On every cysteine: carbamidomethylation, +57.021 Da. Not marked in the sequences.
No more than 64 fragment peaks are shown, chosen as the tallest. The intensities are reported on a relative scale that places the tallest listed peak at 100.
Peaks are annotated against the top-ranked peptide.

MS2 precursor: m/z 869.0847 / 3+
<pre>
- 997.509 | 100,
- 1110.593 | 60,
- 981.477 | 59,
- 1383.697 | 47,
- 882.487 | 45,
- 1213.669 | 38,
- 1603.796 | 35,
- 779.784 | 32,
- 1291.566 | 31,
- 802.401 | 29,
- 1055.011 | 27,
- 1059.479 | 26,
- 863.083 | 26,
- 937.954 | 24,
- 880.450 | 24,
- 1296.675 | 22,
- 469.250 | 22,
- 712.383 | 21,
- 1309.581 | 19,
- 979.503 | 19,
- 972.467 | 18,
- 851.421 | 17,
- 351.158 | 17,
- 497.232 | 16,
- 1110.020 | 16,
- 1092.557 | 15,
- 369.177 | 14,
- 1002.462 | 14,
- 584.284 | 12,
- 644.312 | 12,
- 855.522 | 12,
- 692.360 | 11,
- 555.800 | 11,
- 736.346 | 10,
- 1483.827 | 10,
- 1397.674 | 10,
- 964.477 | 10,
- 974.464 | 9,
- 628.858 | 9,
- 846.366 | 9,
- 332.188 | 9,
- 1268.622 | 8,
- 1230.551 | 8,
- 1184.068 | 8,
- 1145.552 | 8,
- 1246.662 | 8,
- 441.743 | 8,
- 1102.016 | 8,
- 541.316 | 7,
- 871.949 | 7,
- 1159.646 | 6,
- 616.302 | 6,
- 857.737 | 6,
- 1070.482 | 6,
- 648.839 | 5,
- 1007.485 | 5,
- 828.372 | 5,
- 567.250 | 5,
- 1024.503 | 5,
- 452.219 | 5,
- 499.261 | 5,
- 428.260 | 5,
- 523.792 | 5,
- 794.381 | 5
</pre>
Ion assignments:
* 332.188 = y3
* 469.250 = y4
* 584.284 = y5
* 712.383 = y6
* 882.487 = y8
* 441.743 = y8(2+)
* 997.509 = y9
* 499.261 = y9(2+)
* 1110.593 = y10
* 555.800 = y10(2+)
* 1296.675 = y11
* 648.839 = y11(2+)
* 1383.697 = y12
* 692.360 = y12(2+)
* 1603.796 = y14
* 802.401 = y14(2+)
* 880.450 = y16(2+)
* 937.954 = y17(2+)
* 981.477 = y18(2+)
* 1055.011 = y19(2+)
* 369.177 = b3
* 497.232 = b4
* 644.312 = b5
* 846.366 = b7
* 1002.462 = b9
* 1059.479 = b10
* 1309.581 = b12
* 452.219 = y4-NH3
* 567.250 = y5-NH3
* 979.503 = y9-H2O
* 972.467 = y18-H2O(2+)
* 1110.020 = y20-H2O(2+)
* 1291.566 = b12-H2O
* 974.464 = a9
* 863.083 = p-H2O(3+)
Proposed peptides:
* [-17.0265]-QKEQFSDGVGYSWIDGLKDHANK (prob. 0.99)
Modified residues: cyclisation to pyroglutamate on the N-terminus
Molecular formula: C116H169N31O38
Theoretical neutral mass: 2604.2245 Da
Precursor error: +3.0 ppm
Cleavages seen: 16 of 22
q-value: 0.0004
Measured neutral mass: 2604.232 Da
Residues whose order the peaks leave open: Q1-E3, G8-V9, G16-L17, A21-K23

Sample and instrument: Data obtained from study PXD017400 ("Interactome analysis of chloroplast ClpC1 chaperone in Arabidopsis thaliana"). Organism(s): Arabidopsis thaliana. Recorded for this sample: material: rosette leaf, StrepTactin affinity eluate. The peptides result from digestion with trypsin. Analysis was carried out on Q Exactive.